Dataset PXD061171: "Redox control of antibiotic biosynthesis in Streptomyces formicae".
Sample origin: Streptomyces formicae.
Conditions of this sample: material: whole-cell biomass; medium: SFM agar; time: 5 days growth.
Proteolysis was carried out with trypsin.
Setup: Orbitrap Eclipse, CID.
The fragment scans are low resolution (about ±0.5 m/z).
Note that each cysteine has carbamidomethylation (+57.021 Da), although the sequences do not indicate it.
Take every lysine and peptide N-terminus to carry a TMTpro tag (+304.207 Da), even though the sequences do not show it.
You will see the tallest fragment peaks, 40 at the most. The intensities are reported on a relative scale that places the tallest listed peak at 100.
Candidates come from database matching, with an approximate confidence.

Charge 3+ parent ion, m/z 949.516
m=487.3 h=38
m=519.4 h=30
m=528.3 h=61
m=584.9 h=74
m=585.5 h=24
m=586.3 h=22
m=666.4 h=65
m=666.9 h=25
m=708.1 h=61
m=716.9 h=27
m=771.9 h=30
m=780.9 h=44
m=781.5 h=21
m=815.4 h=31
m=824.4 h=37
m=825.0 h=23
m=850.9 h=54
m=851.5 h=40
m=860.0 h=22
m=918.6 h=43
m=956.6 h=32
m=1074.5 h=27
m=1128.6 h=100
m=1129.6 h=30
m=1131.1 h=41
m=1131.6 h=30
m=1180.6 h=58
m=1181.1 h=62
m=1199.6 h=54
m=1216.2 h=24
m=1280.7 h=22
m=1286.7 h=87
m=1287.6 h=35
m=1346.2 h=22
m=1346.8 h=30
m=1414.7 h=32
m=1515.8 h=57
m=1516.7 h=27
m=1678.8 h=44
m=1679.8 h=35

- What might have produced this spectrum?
  1) GLAITGTHLYTQSAGDEQLVAQLR: 99%

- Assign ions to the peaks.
  y(4): 487.3
b(8)^2 or b(3)-H2O: 528.3
b(9)^2: 584.9
y(5): 586.3
b(10)^2: 666.4
y(13)^2: 708.1
b(11)^2: 716.9
b(12)-H2O^2: 771.9
b(12)^2: 780.9
b(13)-H2O^2: 815.4
b(13)^2: 824.4
b(14)-H2O^2: 850.9
b(14)^2: 860.0
b(7): 918.6
y(8): 956.6
b(18)^2: 1074.5
y(10): 1128.6
y(10) iso1: 1129.6
b(19)^2: 1131.1
b(20)^2: 1181.1
y(11): 1199.6
b(21)^2: 1216.2
b(22)^2: 1280.7
y(12): 1286.7
y(12) iso1: 1287.6
y(13): 1414.7
y(14): 1515.8
y(14) iso1: 1516.7
y(15): 1678.8
y(15) iso1: 1679.8

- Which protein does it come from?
  DUF676 domain-containing protein (KY5_3666, A0A291QB45), residues 277 to 300.